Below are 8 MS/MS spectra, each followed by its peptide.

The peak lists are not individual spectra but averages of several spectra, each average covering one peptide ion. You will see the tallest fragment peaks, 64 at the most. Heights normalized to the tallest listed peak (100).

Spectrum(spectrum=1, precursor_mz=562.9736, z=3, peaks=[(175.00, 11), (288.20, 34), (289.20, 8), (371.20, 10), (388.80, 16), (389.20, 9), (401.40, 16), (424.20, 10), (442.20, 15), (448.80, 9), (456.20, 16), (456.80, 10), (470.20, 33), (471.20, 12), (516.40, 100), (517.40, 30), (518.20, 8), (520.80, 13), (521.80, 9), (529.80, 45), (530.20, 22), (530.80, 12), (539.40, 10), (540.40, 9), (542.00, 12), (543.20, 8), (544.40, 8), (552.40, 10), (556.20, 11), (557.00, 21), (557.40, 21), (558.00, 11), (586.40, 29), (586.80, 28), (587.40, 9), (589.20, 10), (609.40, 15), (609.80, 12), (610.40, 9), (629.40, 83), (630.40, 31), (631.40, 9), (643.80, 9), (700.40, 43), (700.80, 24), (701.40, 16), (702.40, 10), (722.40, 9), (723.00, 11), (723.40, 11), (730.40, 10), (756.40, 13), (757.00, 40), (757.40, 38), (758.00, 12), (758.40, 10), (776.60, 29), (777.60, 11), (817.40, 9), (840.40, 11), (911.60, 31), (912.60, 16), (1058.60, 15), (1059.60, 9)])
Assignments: 175.00 y1; 288.20 y2; 401.40 y3; 516.40 y4; 629.40 y5; 776.60 y6; 424.20 y7^2; 609.40 y11^2; 723.00 y13^2; 371.20 b3; 470.20 b4; 840.40 b8; 911.60 b9; 1058.60 b10; 529.80 b10^2; 586.40 b11^2; 643.80 b12^2; 700.40 b13^2; 757.00 b14^2; 539.40 b5-H2O; 471.20 b4 M+1; 630.40 y5 M+1; 777.60 y6 M+1; 912.60 b9 M+1; 1059.60 b10 M+1
Peptide candidates:
  IEQVSPADAFLDLIR (very strong)
Modifications: none

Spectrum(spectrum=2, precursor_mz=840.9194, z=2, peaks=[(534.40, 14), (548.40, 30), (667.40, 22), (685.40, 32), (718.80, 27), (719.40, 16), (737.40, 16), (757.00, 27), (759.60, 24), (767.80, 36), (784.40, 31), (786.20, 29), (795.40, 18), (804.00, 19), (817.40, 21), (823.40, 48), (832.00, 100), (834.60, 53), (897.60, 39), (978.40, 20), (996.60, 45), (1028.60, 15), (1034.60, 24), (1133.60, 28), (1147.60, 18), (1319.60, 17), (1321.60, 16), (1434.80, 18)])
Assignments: 548.40 y4; 685.40 y5; 897.60 y7; 1034.60 y8; 1147.60 y9; 718.80 y11^2; 534.40 b4; 996.60 b8; 1133.60 b9; 1319.60 b10; 667.40 y5-H2O; 978.40 b8-H2O; 767.80 y12^2 or b12^2; 784.40 y6 or b6; 832.00 parent-H2O^2
Peptide candidates:
  FPC[Carbamidomethyl]ELHLVHWNTK (very strong)
Modifications: carbamidomethylation on C3
Protein: Carbonic anhydrase (cahz, Q92051)
Residues: 114-126

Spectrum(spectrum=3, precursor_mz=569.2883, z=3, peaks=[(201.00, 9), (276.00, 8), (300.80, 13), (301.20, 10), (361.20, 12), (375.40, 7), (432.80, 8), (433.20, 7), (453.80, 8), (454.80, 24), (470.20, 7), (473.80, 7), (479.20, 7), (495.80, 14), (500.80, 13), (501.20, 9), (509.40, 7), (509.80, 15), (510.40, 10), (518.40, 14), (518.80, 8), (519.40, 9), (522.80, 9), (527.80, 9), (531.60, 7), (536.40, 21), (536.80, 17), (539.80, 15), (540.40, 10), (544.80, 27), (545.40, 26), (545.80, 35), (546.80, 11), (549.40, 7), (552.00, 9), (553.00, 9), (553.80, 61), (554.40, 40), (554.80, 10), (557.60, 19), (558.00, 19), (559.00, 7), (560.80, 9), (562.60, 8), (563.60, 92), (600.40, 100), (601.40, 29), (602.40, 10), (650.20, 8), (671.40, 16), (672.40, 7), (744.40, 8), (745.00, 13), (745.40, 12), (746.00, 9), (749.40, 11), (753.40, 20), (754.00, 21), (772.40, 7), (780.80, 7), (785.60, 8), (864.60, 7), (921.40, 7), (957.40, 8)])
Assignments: 276.00 y2; 600.40 y5; 300.80 y5^2; 671.40 y6; 785.60 y7; 957.40 y9; 479.20 y9^2; 753.40 y14^2; 545.80 y15^3; 201.00 b2; 749.40 b7; 375.40 b7^2; 864.60 b8; 432.80 b8^2; 921.40 b9; 518.40 b10^2; 553.80 b11^2; 470.20 y9-H2O^2; 744.40 y14-H2O^2; 509.40 b10-H2O^2; 544.80 b11-H2O^2; 563.60 parent-H2O^3; 601.40 y5 M+1; 672.40 y6 M+1
Peptide candidates:
  AENAHILDGNAPNLEK (very strong)
Modifications: none

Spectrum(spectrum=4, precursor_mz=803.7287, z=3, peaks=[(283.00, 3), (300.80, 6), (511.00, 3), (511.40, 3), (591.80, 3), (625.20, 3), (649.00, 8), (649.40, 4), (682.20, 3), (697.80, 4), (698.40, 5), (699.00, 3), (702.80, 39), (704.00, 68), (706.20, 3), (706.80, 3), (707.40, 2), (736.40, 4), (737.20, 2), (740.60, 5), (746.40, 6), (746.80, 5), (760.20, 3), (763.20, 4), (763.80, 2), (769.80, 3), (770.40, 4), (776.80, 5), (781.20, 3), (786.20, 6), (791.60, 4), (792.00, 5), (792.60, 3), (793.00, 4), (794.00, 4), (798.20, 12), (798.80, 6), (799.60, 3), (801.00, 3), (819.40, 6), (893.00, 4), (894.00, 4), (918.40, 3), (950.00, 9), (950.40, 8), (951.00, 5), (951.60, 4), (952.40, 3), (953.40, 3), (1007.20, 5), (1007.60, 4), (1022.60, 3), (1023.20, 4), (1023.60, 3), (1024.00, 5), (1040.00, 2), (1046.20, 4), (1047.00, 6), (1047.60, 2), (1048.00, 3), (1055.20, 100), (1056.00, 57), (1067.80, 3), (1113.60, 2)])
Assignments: 649.00 y12^2; 1055.20 y19^2; 704.00 y19^3; 625.20 b6; 1113.60 b10; 950.00 y17^2 or b18^2; 798.20 parent-H2O^3
Peptide candidates:
  DGQPLNM[Oxidation]ILDDGGDLTNLVHQK (strong)
Modifications: oxidation on M7

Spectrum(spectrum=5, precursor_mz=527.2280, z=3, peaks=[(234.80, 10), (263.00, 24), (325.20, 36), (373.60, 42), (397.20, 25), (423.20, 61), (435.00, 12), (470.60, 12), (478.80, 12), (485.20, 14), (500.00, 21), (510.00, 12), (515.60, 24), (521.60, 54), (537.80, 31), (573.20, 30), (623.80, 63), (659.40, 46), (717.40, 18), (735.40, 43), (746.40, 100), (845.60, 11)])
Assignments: 397.20 y3; 325.20 y5^2; 746.40 y6; 373.60 y6^2; 845.60 y7; 423.20 y7^2; 537.80 y9^2; 573.20 y10^2; 623.80 y11^2; 659.40 y12^2; 263.00 b2; 435.00 b4; 735.40 b7; 521.60 parent-H2O^3
Peptide candidates:
  M[Oxidation]DATANDVPHDSYK (very strong)
Modifications: oxidation on M1

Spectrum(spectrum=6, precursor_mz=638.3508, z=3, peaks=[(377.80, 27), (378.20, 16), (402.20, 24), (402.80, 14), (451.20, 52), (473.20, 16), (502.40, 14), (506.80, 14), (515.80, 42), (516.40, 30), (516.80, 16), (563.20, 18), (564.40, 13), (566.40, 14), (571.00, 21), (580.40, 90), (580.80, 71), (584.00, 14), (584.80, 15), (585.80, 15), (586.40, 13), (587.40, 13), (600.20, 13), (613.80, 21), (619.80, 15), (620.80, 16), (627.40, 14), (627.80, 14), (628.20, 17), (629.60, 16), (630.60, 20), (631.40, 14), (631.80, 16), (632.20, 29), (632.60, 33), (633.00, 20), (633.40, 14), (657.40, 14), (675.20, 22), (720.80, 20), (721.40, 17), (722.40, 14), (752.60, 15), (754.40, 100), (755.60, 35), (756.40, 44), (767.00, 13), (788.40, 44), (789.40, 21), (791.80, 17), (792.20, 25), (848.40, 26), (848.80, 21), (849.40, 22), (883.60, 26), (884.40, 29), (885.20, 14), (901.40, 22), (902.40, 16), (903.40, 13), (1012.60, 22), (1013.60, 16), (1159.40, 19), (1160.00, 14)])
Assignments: 402.20 y4; 473.20 y5; 586.40 y6; 657.40 y7; 754.40 y8; 377.80 y8^2; 1012.60 y10; 563.20 y11^2; 675.20 b6; 788.40 b7; 901.40 b8; 451.20 b8^2; 515.80 b9^2; 580.40 b10^2; 720.80 b13^2; 756.40 b14^2; 791.80 b15^2; 848.40 b16^2; 506.80 y10^2 or b9-H2O^2; 619.80 y12^2 or b11-H2O^2; 884.40 b17^2 or b8-NH3; 632.60 parent-H2O^3; 755.60 y8 M+1; 789.40 b7 M+1; 902.40 b8 M+1; 1013.60 y10 M+1
Peptide candidates:
  HPDEPVLLEEPAIAALAK (very strong)
Modifications: none
Protein: Aldo-keto reductase family 1 member A1-B (akr1a1b, Q568L5)
Residues: 221-238

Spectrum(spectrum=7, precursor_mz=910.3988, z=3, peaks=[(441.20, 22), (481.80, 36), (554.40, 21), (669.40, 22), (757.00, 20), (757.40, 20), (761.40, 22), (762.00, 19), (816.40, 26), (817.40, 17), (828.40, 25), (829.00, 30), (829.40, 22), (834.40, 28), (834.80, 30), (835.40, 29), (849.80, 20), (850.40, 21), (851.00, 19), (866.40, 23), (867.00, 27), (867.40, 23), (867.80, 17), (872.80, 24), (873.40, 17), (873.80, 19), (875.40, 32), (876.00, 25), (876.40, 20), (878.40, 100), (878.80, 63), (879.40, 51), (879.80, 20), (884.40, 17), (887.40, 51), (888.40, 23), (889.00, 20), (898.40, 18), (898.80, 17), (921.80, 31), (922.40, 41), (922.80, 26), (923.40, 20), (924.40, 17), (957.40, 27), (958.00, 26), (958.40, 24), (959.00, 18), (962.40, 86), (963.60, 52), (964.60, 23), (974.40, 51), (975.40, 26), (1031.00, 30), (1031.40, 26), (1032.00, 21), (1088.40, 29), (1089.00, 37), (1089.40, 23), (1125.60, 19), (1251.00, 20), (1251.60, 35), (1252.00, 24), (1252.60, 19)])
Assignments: 962.40 y8; 481.80 y8^2; 1125.60 y9; 757.00 y14^2; 849.80 y16^2; 878.40 y17^2; 922.40 y18^2; 957.40 y19^2; 1031.00 y20^2; 1088.40 y21^2; 1251.00 y24^2; 441.20 b4; 669.40 b6; 816.40 b7; 887.40 b8; 974.40 b9; 1031.40 b10; 884.40 b18^2; 875.40 b18-H2O^2; 817.40 b7 M+1; 888.40 b8 M+1; 963.60 y8 M+1; 975.40 b9 M+1
Peptide candidates:
  [Acetyl]-ADPDLDFASGDAGASATYPMQC[Carbamidomethyl]SALR (strong)
Modifications: acetylation on the N-terminus and carbamidomethylation on C22
Protein: Eukaryotic translation initiation factor 5A-1 (eif5a, Q6NX89)
Residues: 2-27

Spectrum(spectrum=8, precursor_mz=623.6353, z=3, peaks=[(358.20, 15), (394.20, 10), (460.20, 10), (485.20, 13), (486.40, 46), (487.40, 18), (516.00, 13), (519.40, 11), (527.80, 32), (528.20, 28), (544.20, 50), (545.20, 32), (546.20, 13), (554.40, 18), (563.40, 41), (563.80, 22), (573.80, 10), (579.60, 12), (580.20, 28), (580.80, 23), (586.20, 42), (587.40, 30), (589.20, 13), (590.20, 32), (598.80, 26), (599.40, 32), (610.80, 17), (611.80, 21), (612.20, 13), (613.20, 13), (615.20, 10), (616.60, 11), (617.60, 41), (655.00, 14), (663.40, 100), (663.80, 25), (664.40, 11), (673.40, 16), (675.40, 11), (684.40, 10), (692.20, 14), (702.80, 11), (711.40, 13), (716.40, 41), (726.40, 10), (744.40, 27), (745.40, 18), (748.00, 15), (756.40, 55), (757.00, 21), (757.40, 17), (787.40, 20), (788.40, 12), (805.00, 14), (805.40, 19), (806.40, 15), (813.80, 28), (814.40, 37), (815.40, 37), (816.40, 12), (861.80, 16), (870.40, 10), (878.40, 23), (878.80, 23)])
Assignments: 486.40 y4; 587.40 y5; 716.40 y6; 527.80 y10^2; 563.40 y11^2; 598.80 y12^2; 663.40 y13^2; 756.40 y14^2; 814.40 y15^2; 878.40 y16^2; 358.20 b3; 544.20 b4; 673.40 b5; 744.40 b6; 787.40 y7 or a7; 617.60 parent-H2O^3; 487.40 y4 M+1
Peptide candidates:
  [Acetyl]-AEDWEAAPAVAETPEIK (very strong)
Modifications: acetylation on the N-terminus

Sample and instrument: Taxonomy: Danio rerio. Acquired with CID fragmentation. Fragment tolerance: 0.5 m/z.